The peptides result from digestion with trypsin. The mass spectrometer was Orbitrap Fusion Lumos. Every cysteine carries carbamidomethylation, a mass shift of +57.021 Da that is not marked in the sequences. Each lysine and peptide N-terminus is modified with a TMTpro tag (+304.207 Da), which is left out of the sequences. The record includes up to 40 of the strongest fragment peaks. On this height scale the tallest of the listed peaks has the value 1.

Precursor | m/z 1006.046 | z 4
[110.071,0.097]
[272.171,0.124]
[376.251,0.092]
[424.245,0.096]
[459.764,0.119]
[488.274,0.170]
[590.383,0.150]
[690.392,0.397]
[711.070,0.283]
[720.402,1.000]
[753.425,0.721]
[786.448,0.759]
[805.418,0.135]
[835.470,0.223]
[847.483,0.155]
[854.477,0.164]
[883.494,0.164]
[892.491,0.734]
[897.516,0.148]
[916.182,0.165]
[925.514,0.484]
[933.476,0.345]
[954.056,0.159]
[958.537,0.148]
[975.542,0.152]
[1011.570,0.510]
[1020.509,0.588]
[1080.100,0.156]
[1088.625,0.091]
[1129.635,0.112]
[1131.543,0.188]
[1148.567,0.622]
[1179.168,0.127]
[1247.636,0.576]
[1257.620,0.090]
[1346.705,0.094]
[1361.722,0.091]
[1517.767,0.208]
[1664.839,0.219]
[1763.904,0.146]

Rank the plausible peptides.
ATLEQAGLSADKIDHVVFGNVVQSGADAAYLPR
ID confidence: near certain

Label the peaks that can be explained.
b15³⁺: 720.402
b17³⁺: 786.448
b20³⁺: 892.491
b16³⁺: 753.425
y11: 1148.567
y10: 1020.509
y12: 1247.636
b14²⁺: 1011.570
b21³⁺: 925.514
y6: 690.392
y9: 933.476
b18³⁺: 835.470
y16: 1664.839
y15: 1517.767
y11-NH3: 1131.543
b19³⁺: 854.477
b13²⁺: 954.056
b15²⁺: 1080.100
b5: 847.483
b7: 975.542
b3: 590.383
b12²⁺: 897.516
b22³⁺: 958.537
y17: 1763.904
y7: 805.418
b17²⁺: 1179.168
y2: 272.171
b16²⁺: 1129.635
H immonium: 110.071
y13: 1346.705
b1: 376.251
b11: 1361.722
b8: 1088.625

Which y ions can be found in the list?
y2, y6, y7, y9, y10, y11, y12, y13, y15, y16 and y17.

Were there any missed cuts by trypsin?
Total missed: 1 (after K12).

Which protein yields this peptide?
AtoB protein (atoB, Q6MQQ6), residues 36 to 68.

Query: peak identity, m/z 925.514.
m/z 925.514 is due to b21³⁺, that is, the first 21 residues (ATLEQAGLSADKIDHVVFGNV), charge 3+.